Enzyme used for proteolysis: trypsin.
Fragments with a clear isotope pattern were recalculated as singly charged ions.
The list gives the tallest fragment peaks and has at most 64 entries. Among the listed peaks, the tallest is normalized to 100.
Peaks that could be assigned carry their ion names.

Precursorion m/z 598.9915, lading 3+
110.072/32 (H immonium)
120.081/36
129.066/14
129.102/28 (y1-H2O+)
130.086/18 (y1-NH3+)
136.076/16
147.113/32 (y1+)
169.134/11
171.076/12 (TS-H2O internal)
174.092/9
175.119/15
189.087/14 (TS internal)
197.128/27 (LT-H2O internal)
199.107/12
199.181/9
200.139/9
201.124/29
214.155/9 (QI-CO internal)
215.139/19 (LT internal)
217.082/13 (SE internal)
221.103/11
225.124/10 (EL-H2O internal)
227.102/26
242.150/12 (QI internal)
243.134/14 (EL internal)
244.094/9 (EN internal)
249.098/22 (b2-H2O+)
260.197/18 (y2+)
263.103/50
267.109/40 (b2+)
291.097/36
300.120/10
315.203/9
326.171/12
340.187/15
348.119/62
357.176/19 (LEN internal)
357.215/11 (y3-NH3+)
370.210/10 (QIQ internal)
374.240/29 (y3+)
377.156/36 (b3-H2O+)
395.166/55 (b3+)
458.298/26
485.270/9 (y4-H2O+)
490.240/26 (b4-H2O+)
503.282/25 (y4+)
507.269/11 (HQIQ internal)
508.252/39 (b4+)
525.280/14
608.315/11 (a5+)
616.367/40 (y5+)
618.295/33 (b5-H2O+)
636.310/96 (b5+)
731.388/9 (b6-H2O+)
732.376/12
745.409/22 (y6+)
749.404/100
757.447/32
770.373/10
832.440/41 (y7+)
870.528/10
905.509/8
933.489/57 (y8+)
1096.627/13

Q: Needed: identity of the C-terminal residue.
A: That is lysine (K).

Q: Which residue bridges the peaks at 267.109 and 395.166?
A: The spacing comes out at 128.057. That corresponds to glutamine (Q), residue mass 128.059.

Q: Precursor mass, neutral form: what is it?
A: 1793.953 Da, which is the difference m/z − 1.00728 multiplied by 3.

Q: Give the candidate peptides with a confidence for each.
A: EHQIQILTSELENLK [firm]

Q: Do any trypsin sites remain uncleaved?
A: Missed cleavages: none.

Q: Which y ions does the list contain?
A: y1, y2, y3, y4, y5, y6, y7 and y8.

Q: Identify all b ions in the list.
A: b2, b3, b4 and b5.